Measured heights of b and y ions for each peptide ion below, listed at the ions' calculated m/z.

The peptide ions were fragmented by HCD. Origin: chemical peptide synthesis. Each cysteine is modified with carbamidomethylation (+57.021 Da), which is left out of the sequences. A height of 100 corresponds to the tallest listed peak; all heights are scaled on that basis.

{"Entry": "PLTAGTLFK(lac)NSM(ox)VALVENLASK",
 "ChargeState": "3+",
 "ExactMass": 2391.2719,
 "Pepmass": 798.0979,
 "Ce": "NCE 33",
 "ions": [[944.541,100,"y(9)+"],[760.420,76,"y(7)+"],[873.504,67,"y(8)+"],[661.352,51,"y(6)+"],[1043.609,41,"y(10)+"],[147.113,39,"y(1)+"],[234.145,31,"y(2)+"],[312.192,29,"b(3)+"],[305.182,29,"y(3)+"],[211.144,28,"b(2)+"],[532.309,28,"y(5)+"],[801.451,28,"b(8)+"],[601.824,27,"b(11)++"],[654.382,27,"b(7)+"],[1001.567,23,"b(9)+"],[541.298,19,"b(6)+"],[418.266,15,"y(4)+"],[1202.642,14,"b(11)+"],[383.229,14,"b(4)+"],[1391.720,13,"y(13)+"],[1277.677,9,"y(12)+"],[501.287,8,"b(9)++"],[1115.609,7,"b(10)+"],[1349.677,6,"b(12)+"],[440.250,6,"b(5)+"],[1190.645,6,"y(11)+"]]}

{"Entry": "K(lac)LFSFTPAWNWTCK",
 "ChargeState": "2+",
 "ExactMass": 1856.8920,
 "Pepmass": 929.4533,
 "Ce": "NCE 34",
 "ions": [[314.207,100,"b(2)+"],[461.276,79,"b(3)+"],[147.113,17,"y(1)+"],[655.803,17,"y(10)++"],[548.308,7,"b(4)+"],[796.424,5,"b(6)+"]]}

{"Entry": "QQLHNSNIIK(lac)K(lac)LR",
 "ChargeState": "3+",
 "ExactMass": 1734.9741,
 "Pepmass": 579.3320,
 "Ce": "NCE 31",
 "ions": [[688.435,100,"y(4)+"],[175.119,63,"y(1)+"],[801.519,47,"y(5)+"],[488.319,31,"y(3)+"],[411.696,22,"b(7)++"],[822.385,13,"b(7)+"],[288.203,12,"y(2)+"],[914.603,8,"y(6)+"],[1028.646,8,"y(7)+"],[344.721,7,"y(4)++"],[935.469,7,"b(8)+"],[401.263,7,"y(5)++"],[1048.553,4,"b(9)+"],[354.675,3,"b(6)++"],[244.663,3,"y(3)++"],[804.465,3,"y(12)++"],[507.267,3,"b(4)+"],[370.208,1,"b(3)+"],[740.436,1,"y(11)++"]]}

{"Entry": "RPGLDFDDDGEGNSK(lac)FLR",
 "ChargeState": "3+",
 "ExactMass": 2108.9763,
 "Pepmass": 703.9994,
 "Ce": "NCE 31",
 "ions": [[893.484,100,"y(7)+"],[175.119,96,"y(1)+"],[722.420,68,"y(5)+"],[686.362,57,"b(6)+"],[539.294,45,"b(5)+"],[288.203,43,"y(2)+"],[435.271,37,"y(3)+"],[916.416,33,"b(8)+"],[1088.464,31,"b(10)+"],[836.462,28,"y(6)+"],[254.161,27,"b(2)+"],[801.389,23,"b(7)+"],[401.198,23,"b(7)++"],[1031.443,21,"b(9)+"],[635.388,18,"y(4)+"],[447.246,17,"y(7)++"],[1217.507,13,"b(11)+"],[424.267,13,"b(4)+"],[516.225,11,"b(9)++"],[540.278,11,"y(9)++"],[609.257,10,"b(11)++"],[544.736,9,"b(10)++"],[637.768,5,"b(12)++"],[361.713,5,"y(5)++"],[1022.527,4,"y(8)+"],[458.712,3,"b(8)++"],[694.789,3,"b(13)++"],[838.363,1,"b(15)++"]]}

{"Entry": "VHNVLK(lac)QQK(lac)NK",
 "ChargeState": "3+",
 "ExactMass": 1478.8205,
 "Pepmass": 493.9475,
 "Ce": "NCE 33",
 "ions": [[450.246,100,"b(4)+"],[237.135,72,"b(2)+"],[351.178,67,"b(3)+"],[563.330,65,"b(5)+"],[461.272,47,"y(3)+"],[261.156,31,"y(2)+"],[147.113,25,"y(1)+"],[717.389,25,"y(5)+"],[589.330,23,"y(4)+"],[763.446,21,"b(6)+"],[917.505,14,"y(6)+"],[510.285,9,"b(8)++"],[891.505,6,"b(7)+"],[382.227,6,"b(6)++"],[1019.563,5,"b(8)+"]]}

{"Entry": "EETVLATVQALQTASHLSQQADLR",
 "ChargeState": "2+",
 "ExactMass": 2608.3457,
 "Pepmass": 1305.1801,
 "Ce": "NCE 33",
 "ions": [[288.203,100,"y(2)+"],[1326.676,64,"y(12)+"],[1454.735,58,"y(13)+"],[1766.914,56,"y(16)+"],[817.416,56,"y(7)+"],[1638.856,53,"y(15)+"],[1567.819,52,"y(14)+"],[1154.591,51,"y(10)+"],[1225.628,41,"y(11)+"],[360.140,40,"b(3)+"],[1067.559,36,"y(9)+"],[930.500,36,"y(8)+"],[459.209,31,"b(4)+"],[175.119,23,"y(1)+"],[1967.031,22,"y(18)+"],[1865.983,22,"y(17)+"],[572.293,18,"b(5)+"],[1068.550,18,"b(20)++"],[602.326,17,"y(5)+"],[259.092,15,"b(2)+"],[643.330,15,"b(6)+"],[730.384,14,"y(6)+"],[1042.542,12,"b(10)+"],[474.267,12,"y(4)+"],[744.377,12,"b(7)+"],[984.019,11,"y(18)++"],[403.230,10,"y(3)+"],[1019.537,9,"y(19)++"],[1076.079,9,"y(20)++"],[933.495,7,"y(17)++"],[883.961,6,"y(16)++"],[1679.860,5,"b(16)+"],[819.932,5,"y(15)++"],[971.504,5,"b(9)+"],[843.446,5,"b(8)+"],[1125.614,4,"y(21)++"],[1176.138,3,"y(22)++"],[784.413,3,"y(14)++"],[1283.684,3,"b(12)+"],[1792.944,2,"b(17)+"],[727.871,2,"y(13)++"],[1240.659,1,"y(23)++"]]}

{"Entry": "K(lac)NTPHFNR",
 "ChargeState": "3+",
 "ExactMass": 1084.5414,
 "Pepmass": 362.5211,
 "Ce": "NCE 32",
 "ions": [[436.230,100,"y(3)+"],[335.675,94,"y(5)++"],[287.148,79,"y(4)++"],[443.220,66,"y(7)++"],[670.342,65,"y(5)+"],[175.119,57,"y(1)+"],[386.198,49,"y(6)++"],[573.289,44,"y(4)+"],[416.214,40,"b(3)+"],[315.166,31,"b(2)+"],[399.201,21,"b(6)++"],[289.162,20,"y(2)+"],[456.222,8,"b(7)++"],[325.666,6,"b(5)++"],[650.326,4,"b(5)+"]]}

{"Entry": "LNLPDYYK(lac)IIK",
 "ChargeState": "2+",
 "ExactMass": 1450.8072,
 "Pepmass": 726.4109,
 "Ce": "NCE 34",
 "ions": [[228.134,100,"b(2)+"],[1111.603,56,"y(8)+"],[556.305,15,"y(8)++"],[1014.551,14,"y(7)+"],[899.524,11,"y(6)+"],[573.397,8,"y(4)+"],[147.113,7,"y(1)+"],[341.218,7,"b(3)+"],[736.460,6,"y(5)+"],[1224.688,4,"y(9)+"],[373.281,3,"y(3)+"],[260.197,3,"y(2)+"]]}